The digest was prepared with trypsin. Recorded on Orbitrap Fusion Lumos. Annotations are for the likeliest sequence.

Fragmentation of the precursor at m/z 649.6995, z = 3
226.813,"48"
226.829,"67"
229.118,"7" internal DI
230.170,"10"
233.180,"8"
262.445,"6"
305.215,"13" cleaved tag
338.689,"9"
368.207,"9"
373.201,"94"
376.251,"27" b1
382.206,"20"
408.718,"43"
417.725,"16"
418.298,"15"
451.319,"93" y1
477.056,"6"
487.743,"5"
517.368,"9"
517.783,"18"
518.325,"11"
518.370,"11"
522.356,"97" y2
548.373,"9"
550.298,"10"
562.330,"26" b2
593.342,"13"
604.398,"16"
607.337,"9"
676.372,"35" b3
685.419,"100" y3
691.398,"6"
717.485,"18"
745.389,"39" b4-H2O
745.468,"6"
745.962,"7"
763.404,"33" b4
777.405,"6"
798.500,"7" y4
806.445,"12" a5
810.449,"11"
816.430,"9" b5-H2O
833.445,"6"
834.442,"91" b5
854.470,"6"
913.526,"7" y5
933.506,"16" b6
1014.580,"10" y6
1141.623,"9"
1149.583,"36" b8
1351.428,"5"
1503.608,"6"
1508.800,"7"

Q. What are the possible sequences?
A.
* (tmtpro)-AWNSAVTDIYAK(tmtpro) (firm)

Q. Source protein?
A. Methyl accepting chemotaxis protein (tsr, Q6MMZ8), residues 179 to 190.